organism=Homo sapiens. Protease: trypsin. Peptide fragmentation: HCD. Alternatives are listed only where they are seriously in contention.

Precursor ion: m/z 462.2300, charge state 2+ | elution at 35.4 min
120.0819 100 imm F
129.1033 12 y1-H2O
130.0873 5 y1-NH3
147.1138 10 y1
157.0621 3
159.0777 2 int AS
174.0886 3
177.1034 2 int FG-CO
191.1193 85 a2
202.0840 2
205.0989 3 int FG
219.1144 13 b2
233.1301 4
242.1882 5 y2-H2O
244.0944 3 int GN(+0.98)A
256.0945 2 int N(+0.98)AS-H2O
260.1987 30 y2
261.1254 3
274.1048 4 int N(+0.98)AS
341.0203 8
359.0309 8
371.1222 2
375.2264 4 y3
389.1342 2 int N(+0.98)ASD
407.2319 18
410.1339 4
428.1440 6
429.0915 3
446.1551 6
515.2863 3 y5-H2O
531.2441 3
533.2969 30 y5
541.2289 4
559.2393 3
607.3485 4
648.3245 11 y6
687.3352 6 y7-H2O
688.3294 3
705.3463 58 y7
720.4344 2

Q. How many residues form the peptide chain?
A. The peptide is 9 residues long.

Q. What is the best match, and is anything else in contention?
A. {"AFGN(+0.98)ASDLK": "very strong"}